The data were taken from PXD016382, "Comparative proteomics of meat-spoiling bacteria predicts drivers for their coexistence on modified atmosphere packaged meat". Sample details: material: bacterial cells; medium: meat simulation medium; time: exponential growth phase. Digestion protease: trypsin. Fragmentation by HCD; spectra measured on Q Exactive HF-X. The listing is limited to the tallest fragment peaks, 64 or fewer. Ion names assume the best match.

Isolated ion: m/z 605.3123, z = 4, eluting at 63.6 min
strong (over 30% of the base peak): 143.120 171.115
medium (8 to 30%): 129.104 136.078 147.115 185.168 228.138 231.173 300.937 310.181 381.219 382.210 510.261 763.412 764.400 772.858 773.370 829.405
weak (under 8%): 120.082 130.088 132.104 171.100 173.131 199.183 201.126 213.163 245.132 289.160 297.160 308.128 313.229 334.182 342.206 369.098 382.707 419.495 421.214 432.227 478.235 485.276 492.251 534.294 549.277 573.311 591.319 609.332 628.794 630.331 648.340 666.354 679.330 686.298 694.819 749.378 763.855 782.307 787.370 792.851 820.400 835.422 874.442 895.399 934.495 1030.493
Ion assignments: 120.082 (immonium F), 129.104 (y1-H2O), 130.088 (y1-NH3), 136.078 (immonium Y), 143.120 (a2), 147.115 (y1), 171.115 (b2), 173.131 (int(LS-CO)), 201.126 (int(LS)), 228.138 (b3), 245.132 (int(PF)), 308.128 (int(SGY)), 310.181 (y2), 334.182 (int(GYL)), 381.219 (y3), 382.210 (y7++), 421.214 (int(LSGY)), 485.276 (b6), 492.251 (y4-H2O), 510.261 (y4), 591.319 (y5-H2O), 609.332 (y5), 628.794 (y11-H2O++), 630.331 (b7-H2O), 648.340 (b7), 666.354 (y6), 686.298 (y12-NH3++), 694.819 (y12++), 763.412 (y7), 763.855 (y14-H2O++), 772.858 (y14++), 820.400 (y15-H2O++), 829.405 (y15++), 874.442 (y8-NH3), 1030.493 (y19-H2O++)
Putative IDs: {"AVGLSGYLLGVNPFDQPGVEAYK, carrying an aluminium ion in place of three protons (+23.958 Da) at an undetermined site": "fairly high, 90%"}
Protein: Glucose-6-phosphate isomerase (pgi, A0A1D2LA04); Measured neutral mass: 2417.220 Da